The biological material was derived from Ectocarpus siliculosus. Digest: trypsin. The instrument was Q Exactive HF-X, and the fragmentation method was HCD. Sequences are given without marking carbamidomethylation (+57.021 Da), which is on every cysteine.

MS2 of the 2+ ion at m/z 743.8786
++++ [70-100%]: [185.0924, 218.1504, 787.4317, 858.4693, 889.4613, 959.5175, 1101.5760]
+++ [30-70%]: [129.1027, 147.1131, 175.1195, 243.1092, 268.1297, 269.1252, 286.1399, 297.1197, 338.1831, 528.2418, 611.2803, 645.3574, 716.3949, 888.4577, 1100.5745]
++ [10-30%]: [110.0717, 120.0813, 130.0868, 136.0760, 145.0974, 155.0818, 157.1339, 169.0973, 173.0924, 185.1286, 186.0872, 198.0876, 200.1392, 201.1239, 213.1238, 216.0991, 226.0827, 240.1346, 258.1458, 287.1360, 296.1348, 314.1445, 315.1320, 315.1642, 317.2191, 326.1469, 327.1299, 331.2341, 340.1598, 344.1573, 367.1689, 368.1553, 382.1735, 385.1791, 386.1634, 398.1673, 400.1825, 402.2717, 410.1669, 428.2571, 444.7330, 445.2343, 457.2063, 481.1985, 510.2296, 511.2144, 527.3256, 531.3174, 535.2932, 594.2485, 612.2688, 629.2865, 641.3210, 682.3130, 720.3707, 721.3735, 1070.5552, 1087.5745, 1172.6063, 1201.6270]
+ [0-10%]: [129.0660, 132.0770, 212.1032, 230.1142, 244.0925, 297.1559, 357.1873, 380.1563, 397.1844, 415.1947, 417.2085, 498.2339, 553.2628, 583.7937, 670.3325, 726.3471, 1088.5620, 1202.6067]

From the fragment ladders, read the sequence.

Precursor m/z 743.8786, charge 2+, neutral mass 1485.743 Da.

y series, C-terminal residue first, counted from water plus a proton (19.018):
y1 147.1131: +128.0953 = K
y2 218.1504: +71.0373 = A
y3 331.2341: +113.0837 = L/I
y4 402.2717: +71.0376 = A
y5 531.3174: +129.0457 = E
y6 645.3574: +114.0400 = N
y7 716.3949: +71.0375 = A
y8 787.4317: +71.0368 = A
y9 858.4693: +71.0376 = A
y10 959.5175: +101.0482 = T
y11 1087.5745: +128.0570 = Q
y12 1201.6270: +114.0525 = N
The last y ion falls 285.12 short of MH+, which corresponds to a gap (residues unknown)

b series (read from the N-terminus; start 1.007, a proton):
b2 185.0924: +184.0851 = a gap (could be P + S, in either order)
b3 286.1399: +101.0475 = T
b4 400.1825: +114.0426 = N
b5 528.2418: +128.0593 = Q
b6 629.2865: +101.0447 = T

What the steps support is {184.0851}TNQTAAANEALAK; they leave the rest open. L stands for leucine or isoleucine, which have the same mass.

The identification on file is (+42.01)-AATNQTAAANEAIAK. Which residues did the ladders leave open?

184.0851: (+42.01)-AA, 184.085 by calculation
The peptide's calculated mass is 1485.742 Da.

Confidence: very high
Assigned peaks: 185.09 b2+, 858.47 y9+, 959.52 y10+, 218.15 y2+, 787.43 y8+, 243.11 int. NQ, 716.39 y7+, 286.14 b3+, 268.13 b3-H2O+, 129.10 y1-H2O+, 147.11 y1+, 528.24 b5+, 297.12 int. ANE-H2O, 269.13 int. ATN-H2O, 645.36 y6+, 611.28 b6-H2O+, 216.10 int. TN, 402.27 y4+, 331.23 y3+, 344.16 int. TNQ, 382.17 b4-H2O+, 185.13 int. AI, 1087.57 y11+, 612.27 b6-NH3+, 629.29 b6+, 145.10 int. AT-CO, 186.09 int. AN, 155.08 int. AT-H2O, 1201.63 y12+, 400.18 b4+, 130.09 y1-NH3+, 258.15 a3+, 173.09 int. AT, 682.31 b7-H2O+, 226.08 int. NE-H2O, 1070.56 y11-NH3+, 511.21 b5-NH3+, 201.12 y2-NH3+, 315.16 int. TAAA, 200.14 y2-H2O+, 287.14 int. ATN, 315.13 int. ANE, 198.09 int. TN-H2O, 531.32 y5+, 326.15 int. TNQ-H2O, 510.23 b5-H2O+, 157.13 int. AI-CO, 230.11 int. QT, 212.10 int. QT-H2O, 415.19 int. ATNQ, 244.09 int. NE